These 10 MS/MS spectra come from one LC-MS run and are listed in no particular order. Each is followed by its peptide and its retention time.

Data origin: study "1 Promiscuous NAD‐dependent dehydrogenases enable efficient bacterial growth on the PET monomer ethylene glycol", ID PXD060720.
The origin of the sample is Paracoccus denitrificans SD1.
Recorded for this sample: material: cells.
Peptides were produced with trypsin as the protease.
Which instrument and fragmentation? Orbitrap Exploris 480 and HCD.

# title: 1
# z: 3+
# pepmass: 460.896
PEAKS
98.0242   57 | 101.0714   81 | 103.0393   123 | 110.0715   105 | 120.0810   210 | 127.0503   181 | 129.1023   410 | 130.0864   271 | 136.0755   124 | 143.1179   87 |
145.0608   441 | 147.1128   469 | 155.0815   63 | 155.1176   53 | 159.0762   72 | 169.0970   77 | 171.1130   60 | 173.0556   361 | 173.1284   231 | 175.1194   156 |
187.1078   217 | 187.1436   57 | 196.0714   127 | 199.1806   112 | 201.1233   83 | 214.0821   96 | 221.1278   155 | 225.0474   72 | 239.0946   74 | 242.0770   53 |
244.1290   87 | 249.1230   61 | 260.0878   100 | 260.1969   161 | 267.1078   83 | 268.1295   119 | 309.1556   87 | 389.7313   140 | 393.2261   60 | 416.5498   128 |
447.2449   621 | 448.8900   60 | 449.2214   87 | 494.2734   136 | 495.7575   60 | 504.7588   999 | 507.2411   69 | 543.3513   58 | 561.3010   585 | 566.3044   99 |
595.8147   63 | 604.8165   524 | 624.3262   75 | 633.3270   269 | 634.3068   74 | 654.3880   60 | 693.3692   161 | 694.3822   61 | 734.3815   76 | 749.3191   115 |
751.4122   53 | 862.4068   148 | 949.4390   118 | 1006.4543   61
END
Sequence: DGSLDDRFTNIK 99%
Fragment assignments: 147.1128: y1, 260.1969: y2, 389.7313: y6++, 447.2449: y7++, 504.7588: y8++, 561.3010: y9++, 604.8165: y10++, 633.3270: y11++, 173.0556: b2, 260.0878: b3, 129.1023: y1-H2O, 130.0864: y1-NH3, 495.7575: y8-H2O++, 595.8147: y10-H2O++, 624.3262: y11-H2O++, 242.0770: b3-H2O, 145.0608: a2, 173.1284: internal SL-CO, 201.1233: internal SL, 221.1278: internal FT-CO, 249.1230: internal FT, 120.0810: imm F
Elution time: 38.2 minutes

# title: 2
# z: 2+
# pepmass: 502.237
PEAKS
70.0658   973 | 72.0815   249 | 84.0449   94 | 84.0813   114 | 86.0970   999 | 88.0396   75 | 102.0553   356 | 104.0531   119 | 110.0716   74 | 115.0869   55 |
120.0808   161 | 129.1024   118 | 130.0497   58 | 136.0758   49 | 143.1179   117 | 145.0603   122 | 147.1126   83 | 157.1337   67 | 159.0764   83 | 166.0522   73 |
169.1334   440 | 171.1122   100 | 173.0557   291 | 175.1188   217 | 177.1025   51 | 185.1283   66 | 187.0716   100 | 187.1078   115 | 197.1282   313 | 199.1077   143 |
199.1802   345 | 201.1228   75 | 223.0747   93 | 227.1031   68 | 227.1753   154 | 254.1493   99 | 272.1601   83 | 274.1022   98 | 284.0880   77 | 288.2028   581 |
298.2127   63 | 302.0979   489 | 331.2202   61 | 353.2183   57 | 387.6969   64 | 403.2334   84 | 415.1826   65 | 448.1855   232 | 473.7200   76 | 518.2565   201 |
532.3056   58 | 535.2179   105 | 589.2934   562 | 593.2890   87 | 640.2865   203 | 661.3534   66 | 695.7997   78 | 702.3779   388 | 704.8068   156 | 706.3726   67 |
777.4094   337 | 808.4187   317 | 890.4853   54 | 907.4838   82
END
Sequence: DGELADDIR 99%
Fragment assignments: 175.1188: y1, 288.2028: y2, 403.2334: y3, 518.2565: y4, 589.2934: y5, 702.3779: y6, 173.0557: b2, 302.0979: b3, 415.1826: b4, 284.0880: b3-H2O, 88.0396: a1, 145.0603: a2, 274.1022: a3, 84.0449: imm E-H2O, 86.0970: imm L/I, 102.0553: imm E
Elution time: 28.9 minutes

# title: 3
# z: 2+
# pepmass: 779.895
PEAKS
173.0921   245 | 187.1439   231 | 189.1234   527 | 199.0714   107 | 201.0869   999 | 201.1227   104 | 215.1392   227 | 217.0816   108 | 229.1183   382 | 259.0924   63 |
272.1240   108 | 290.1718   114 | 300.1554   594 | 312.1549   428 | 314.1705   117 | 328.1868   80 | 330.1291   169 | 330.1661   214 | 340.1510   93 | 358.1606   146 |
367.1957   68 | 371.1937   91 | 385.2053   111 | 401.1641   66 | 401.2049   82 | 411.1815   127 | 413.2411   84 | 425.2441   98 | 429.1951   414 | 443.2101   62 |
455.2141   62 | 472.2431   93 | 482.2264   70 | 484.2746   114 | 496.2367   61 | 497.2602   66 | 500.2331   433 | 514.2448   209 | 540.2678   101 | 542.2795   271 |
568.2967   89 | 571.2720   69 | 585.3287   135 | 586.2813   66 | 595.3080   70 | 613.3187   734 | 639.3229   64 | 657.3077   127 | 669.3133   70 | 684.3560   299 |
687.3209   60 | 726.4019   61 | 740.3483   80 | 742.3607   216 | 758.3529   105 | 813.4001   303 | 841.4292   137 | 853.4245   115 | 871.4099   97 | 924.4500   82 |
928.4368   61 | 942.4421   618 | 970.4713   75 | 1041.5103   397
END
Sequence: AEVEALAEEVLDTLG 99%
Fragment assignments: 189.1234: y2, 290.1718: y3, 201.0869: b2, 300.1554: b3, 429.1951: b4, 500.2331: b5, 613.3187: b6, 684.3560: b7, 813.4001: b8, 942.4421: b9, 1041.5103: b10, 482.2264: b5-H2O, 595.3080: b6-H2O, 173.0921: a2, 401.2049: a4, 472.2431: a5, 187.1439: internal TL-CO, 199.0714: internal DT-H2O, 201.1227: internal EV-CO, 215.1392: internal TL, 217.0816: internal DT, 229.1183: internal EV, 259.0924: internal EE, 312.1549: internal LDT-H2O, 314.1705: internal EAL, 328.1868: internal VLD, 330.1291: internal AEE, 330.1661: internal LDT, 340.1510: internal EVE-H2O, 358.1606: internal EVE, 385.2053: internal EALA, 413.2411: internal VEAL, 443.2101: internal LAEE
Elution time: 116.3 minutes

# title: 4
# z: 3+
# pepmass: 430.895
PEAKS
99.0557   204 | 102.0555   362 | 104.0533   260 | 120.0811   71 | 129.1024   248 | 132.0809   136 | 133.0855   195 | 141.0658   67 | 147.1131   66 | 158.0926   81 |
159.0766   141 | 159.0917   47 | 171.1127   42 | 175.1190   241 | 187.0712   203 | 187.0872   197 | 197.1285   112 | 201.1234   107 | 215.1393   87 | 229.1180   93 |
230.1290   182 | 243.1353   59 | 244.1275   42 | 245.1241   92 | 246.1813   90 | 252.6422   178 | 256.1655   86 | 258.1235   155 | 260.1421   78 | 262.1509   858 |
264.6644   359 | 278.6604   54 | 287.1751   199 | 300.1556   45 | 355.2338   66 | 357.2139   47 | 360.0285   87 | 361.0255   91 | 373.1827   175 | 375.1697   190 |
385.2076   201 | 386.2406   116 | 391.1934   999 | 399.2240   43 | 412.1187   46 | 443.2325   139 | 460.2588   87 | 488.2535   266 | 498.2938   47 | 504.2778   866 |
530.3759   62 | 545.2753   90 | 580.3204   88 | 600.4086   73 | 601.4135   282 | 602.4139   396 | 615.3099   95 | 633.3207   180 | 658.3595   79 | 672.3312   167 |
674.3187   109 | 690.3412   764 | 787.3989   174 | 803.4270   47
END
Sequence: MKDILGELESR 99%
Fragment assignments: 175.1190: y1, 262.1509: y2, 391.1934: y3, 504.2778: y4, 252.6422: y4++, 633.3207: y5, 690.3412: y6, 803.4270: y7, 580.3204: y10++, 260.1421: b2, 375.1697: b3, 488.2535: b4, 658.3595: b6, 787.3989: b7, 158.0926: y1-NH3, 245.1241: y2-NH3, 373.1827: y3-H2O, 244.1275: y4-NH3++, 615.3099: y5-H2O, 672.3312: y6-H2O, 460.2588: a4, 159.0766: internal GE-CO, 171.1127: internal LG, 187.0712: internal GE, 201.1234: internal DI-CO, 215.1393: internal EL-CO, 229.1180: internal DI, 243.1353: internal EL, 300.1556: internal LGE, 357.2139: internal KDI, 399.2240: internal DILG, 102.0555: imm E, 104.0533: imm M
Elution time: 59.1 minutes

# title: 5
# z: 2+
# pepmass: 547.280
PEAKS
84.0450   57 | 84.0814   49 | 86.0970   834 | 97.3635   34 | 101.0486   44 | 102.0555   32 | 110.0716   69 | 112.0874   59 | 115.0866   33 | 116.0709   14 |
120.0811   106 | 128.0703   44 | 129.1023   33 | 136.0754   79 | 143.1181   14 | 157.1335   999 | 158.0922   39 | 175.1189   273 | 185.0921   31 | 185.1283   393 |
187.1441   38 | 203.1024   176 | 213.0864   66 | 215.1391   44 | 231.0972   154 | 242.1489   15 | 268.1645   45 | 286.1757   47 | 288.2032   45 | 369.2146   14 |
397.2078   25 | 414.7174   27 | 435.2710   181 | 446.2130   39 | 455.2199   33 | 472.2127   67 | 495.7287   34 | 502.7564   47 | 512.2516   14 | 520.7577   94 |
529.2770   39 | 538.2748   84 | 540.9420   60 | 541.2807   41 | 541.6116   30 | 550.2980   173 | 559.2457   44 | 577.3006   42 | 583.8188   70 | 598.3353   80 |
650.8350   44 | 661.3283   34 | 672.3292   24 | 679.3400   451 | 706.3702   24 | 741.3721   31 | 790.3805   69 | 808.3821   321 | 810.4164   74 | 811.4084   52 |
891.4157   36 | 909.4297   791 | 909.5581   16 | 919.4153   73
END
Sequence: ALTEEDFIR 99%
Fragment assignments: 175.1189: y1, 288.2032: y2, 435.2710: y3, 550.2980: y4, 679.3400: y5, 808.3821: y6, 909.4297: y7, 455.2199: y7++, 185.1283: b2, 286.1757: b3, 158.0922: y1-NH3, 661.3283: y5-H2O, 891.4157: y7-H2O, 446.2130: y7-H2O++, 502.7564: y8-H2O++, 268.1645: b3-H2O, 397.2078: b4-H2O, 157.1335: a2, 538.2748: prec-H2O++, 187.1441: internal LT-CO, 203.1024: internal TE-CO, 213.0864: internal TE-H2O, 215.1391: internal LT, 231.0972: internal TE, 84.0450: imm E-H2O, 86.0970: imm L/I, 102.0555: imm E, 112.0874: imm R-NH3, 120.0811: imm F
Further peaks fit a co-eluting peptide: RAEDSLRPDLFYR (3+, m/z 546.62): 472.2127: b4, 559.2457: b5, 598.3353: y4, 672.3292: b6, 810.4164: y6
Elution time: 49.7 minutes

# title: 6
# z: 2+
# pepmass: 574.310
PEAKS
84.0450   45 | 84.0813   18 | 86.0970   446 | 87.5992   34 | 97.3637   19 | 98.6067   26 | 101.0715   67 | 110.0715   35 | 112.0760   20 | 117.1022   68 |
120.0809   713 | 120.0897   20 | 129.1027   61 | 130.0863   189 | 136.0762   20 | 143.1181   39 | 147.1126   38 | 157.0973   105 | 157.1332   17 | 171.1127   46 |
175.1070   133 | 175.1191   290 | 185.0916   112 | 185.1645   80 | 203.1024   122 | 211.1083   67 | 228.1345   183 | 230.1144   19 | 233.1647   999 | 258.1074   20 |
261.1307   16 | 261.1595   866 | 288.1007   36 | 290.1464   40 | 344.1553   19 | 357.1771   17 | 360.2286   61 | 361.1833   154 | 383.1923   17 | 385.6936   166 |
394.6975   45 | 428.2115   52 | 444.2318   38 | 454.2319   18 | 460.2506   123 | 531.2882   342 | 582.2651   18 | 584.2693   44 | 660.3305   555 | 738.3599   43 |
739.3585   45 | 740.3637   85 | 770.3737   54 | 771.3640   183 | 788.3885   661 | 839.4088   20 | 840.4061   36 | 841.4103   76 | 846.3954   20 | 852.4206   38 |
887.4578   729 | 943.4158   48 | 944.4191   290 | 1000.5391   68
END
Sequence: FLVQEAVADR 99%
Fragment assignments: 175.1191: y1, 290.1464: y2, 361.1833: y3, 460.2506: y4, 531.2882: y5, 660.3305: y6, 788.3885: y7, 394.6975: y7++, 887.4578: y8, 444.2318: y8++, 1000.5391: y9, 261.1595: b2, 360.2286: b3, 344.1553: y3-NH3, 770.3737: y7-H2O, 771.3640: y7-NH3, 385.6936: y7-H2O++, 233.1647: a2, 143.1181: internal AV-CO, 171.1127: internal AV, 228.1345: internal VQ, 230.1144: internal QE-CO, 258.1074: internal QE, 357.1771: internal VQE, 428.2115: internal VQEA, 84.0450: imm E-H2O, 86.0970: imm L/I, 101.0715: imm Q, 120.0809: imm F
Elution time: 45.5 minutes

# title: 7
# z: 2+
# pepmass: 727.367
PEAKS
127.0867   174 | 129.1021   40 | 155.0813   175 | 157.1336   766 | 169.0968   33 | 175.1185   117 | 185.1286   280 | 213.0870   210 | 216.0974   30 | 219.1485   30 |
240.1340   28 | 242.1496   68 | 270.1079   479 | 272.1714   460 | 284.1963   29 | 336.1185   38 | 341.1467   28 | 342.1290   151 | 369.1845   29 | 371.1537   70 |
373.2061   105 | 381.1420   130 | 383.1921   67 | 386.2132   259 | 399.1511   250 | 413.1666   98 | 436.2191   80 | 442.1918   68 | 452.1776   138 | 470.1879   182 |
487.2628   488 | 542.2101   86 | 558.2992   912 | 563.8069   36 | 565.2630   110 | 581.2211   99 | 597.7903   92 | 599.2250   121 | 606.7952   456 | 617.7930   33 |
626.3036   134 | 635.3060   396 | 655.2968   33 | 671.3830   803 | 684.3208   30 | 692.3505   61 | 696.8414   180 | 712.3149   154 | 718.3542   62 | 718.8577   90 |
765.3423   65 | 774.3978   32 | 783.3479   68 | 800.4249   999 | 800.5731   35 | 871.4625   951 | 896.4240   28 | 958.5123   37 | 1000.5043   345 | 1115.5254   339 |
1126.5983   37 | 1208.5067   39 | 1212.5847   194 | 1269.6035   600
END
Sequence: AIGPDEAELATNPR 99%
Fragment assignments: 175.1185: y1, 272.1714: y2, 386.2132: y3, 487.2628: y4, 558.2992: y5, 671.3830: y6, 800.4249: y7, 871.4625: y8, 1000.5043: y9, 1115.5254: y10, 1212.5847: y11, 606.7952: y11++, 1269.6035: y12, 635.3060: y12++, 185.1286: b2, 242.1496: b3, 783.3479: b8, 369.1845: y3-NH3, 597.7903: y11-H2O++, 626.3036: y12-H2O++, 436.2191: b5-H2O, 565.2630: b6-H2O, 765.3423: b8-H2O, 157.1336: a2, 718.3542: prec-H2O++, 718.8577: prec-NH3++, 127.0867: internal GP-CO, 155.0813: internal GP, 213.0870: internal PD, 216.0974: internal TN, 270.1079: internal GPD, 342.1290: internal PDE, 383.1921: internal IGPD, 399.1511: internal GPDE, 413.1666: internal PDEA, 542.2101: internal PDEAE, 655.2968: internal PDEAEL
Elution time: 37.5 minutes

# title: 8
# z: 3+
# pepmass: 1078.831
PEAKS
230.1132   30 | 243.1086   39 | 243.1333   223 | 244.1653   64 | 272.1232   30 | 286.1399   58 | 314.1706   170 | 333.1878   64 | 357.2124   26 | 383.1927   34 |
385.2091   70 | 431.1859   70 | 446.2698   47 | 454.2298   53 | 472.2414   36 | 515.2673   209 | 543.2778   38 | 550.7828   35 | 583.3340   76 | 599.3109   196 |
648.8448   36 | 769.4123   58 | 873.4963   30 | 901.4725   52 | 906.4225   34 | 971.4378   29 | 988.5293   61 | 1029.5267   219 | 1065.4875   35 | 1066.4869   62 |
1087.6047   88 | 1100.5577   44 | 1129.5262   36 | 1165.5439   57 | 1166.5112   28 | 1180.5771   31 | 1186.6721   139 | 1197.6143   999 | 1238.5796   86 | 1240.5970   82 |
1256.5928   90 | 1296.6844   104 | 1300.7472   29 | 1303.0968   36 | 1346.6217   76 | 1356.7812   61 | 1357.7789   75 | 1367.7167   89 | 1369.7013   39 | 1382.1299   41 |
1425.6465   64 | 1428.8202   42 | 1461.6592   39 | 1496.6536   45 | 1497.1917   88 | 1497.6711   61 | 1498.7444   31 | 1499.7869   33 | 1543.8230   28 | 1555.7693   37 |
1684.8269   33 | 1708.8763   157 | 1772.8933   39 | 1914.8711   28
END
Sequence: LEAASASEFAENTGGDEGMAVPAPYWHLSAR 99%
Fragment assignments: 333.1878: y3, 446.2698: y4, 583.3340: y5, 769.4123: y6, 1029.5267: y8, 515.2673: y8++, 1100.5577: y9, 550.7828: y9++, 1197.6143: y10, 599.3109: y10++, 1296.6844: y11, 648.8448: y11++, 1367.7167: y12, 1498.7444: y13, 1555.7693: y14, 1684.8269: y15, 1129.5262: y21++, 1238.5796: y23++, 1303.0968: y24++, 1346.6217: y25++, 1382.1299: y26++, 1425.6465: y27++, 243.1333: b2, 314.1706: b3, 385.2091: b4, 472.2414: b5, 543.2778: b6, 906.4225: b9, 1180.5771: y10-NH3, 454.2298: b5-H2O, 357.2124: a4, 230.1132: internal AAS, 272.1232: internal EAA
Elution time: 78.1 minutes

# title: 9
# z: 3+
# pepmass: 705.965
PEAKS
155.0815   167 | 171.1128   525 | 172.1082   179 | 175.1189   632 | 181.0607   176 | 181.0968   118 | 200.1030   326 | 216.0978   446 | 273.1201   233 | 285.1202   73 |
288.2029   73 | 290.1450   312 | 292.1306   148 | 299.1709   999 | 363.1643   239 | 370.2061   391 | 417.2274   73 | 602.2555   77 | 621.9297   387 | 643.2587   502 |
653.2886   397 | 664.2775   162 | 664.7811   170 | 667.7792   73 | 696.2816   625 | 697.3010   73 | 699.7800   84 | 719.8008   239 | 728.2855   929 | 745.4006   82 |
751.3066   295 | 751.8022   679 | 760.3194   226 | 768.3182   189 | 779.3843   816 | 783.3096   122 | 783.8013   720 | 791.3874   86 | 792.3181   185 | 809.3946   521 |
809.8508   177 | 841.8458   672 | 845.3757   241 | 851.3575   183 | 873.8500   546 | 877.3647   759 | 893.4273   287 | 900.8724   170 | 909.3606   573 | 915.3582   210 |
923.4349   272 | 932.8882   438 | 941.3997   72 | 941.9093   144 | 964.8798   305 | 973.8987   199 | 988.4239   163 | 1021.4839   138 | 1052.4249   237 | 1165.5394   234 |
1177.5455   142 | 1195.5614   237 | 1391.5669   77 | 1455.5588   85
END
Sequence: GIQAYQGAM[Oxidation]QHM[Oxidation]DSFEDR 99%
Fragment assignments: 175.1189: y1, 290.1450: y2, 653.2886: y5, 768.3182: y6, 915.3582: y7, 1052.4249: y8, 699.7800: y11++, 1455.5588: y12, 728.2855: y12++, 792.3181: y13++, 873.8500: y14++, 909.3606: y15++, 171.1128: b2, 299.1709: b3, 370.2061: b4, 273.1201: y2-NH3, 851.3575: y7-CH4SO, 667.7792: y11-CH4SO++, 1391.5669: y12-CH4SO, 696.2816: y12-CH4SO++, 760.3194: y13-CH4SO++, 783.3096: y13-H2O++, 783.8013: y13-NH3++, 841.8458: y14-CH4SO++, 877.3647: y15-CH4SO++, 964.8798: y16-NH3++, 363.1643: internal QAY
Elution time: 29.2 minutes

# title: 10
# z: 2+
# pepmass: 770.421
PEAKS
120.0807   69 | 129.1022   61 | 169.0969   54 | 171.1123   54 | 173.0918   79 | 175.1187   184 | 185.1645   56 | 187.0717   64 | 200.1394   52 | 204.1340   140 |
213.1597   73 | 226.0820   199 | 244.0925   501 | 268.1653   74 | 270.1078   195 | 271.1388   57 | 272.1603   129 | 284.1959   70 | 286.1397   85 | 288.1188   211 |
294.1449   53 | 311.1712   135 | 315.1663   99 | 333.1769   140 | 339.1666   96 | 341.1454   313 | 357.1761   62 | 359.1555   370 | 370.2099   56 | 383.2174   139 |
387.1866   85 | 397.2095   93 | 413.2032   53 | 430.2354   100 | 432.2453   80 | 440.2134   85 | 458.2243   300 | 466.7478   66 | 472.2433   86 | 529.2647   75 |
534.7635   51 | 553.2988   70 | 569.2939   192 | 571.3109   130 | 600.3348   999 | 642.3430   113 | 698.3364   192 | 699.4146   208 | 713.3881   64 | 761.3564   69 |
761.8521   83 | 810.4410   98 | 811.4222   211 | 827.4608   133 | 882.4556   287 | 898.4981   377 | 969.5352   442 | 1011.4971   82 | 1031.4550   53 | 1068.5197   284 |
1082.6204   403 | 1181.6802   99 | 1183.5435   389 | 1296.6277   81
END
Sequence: ADTAVLAAQVPAVEGK 99%
Fragment assignments: 204.1340: y2, 333.1769: y3, 432.2453: y4, 600.3348: y6, 827.4608: y8, 898.4981: y9, 969.5352: y10, 1082.6204: y11, 1181.6802: y12, 187.0717: b2, 288.1188: b3, 359.1555: b4, 458.2243: b5, 571.3109: b6, 642.3430: b7, 713.3881: b8, 129.1022: y1-H2O, 315.1663: y3-H2O, 810.4410: y8-NH3, 270.1078: b3-H2O, 341.1454: b4-H2O, 440.2134: b5-H2O, 553.2988: b6-H2O, 169.0969: internal PA, 171.1123: internal AV, 173.0918: internal TA, 185.1645: internal VL-CO, 213.1597: internal VL, 268.1653: internal VPA, 271.1388: internal AAQ, 272.1603: internal TAV, 284.1959: internal AVL, 286.1397: internal VEG, 370.2099: internal AAQV, 387.1866: internal DTAV, 397.2095: internal PAVE
Further peaks fit a co-eluting peptide: ENIDGEALEWAHR (2+, m/z 770.36): 175.1187: y1, 244.0925: b2, 357.1761: b3, 383.2174: y3, 569.2939: y4, 698.3364: y5, 811.4222: y6, 882.4556: y7, 1011.4971: y8, 1068.5197: y9, 1183.5435: y10, 1296.6277: y11
Elution time: 51.5 minutes